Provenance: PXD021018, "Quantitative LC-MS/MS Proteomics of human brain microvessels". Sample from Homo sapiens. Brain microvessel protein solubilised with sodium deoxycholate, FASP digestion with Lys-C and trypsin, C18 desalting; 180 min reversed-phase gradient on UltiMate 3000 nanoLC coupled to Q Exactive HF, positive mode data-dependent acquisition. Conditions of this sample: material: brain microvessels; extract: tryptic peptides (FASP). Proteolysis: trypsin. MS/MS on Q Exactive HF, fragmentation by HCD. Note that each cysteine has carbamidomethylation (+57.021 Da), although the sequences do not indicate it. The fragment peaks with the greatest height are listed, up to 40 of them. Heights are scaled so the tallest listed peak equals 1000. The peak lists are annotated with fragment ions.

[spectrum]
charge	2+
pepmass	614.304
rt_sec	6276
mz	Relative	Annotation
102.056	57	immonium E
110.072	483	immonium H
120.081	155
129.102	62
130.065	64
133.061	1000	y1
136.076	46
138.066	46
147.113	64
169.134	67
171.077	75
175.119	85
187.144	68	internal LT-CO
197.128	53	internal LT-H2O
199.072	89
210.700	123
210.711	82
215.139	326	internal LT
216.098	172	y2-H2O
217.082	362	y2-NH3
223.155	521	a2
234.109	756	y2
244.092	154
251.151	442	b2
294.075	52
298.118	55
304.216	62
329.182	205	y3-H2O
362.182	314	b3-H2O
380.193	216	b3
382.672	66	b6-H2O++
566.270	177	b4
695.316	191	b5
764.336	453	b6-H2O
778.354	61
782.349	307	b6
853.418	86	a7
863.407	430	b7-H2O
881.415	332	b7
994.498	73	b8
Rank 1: HIEWESVLTN (99%)
Modified residues: none | Chemical formula: C55H82N14O18 | Monoisotopic mass: 1226.5932 Da | Protein match: Catenin delta-1 (CTNND1, O60716) | Position in protein: 520-529 | Observed mass: 1226.593 Da | Specificity: one end was not made by the enzyme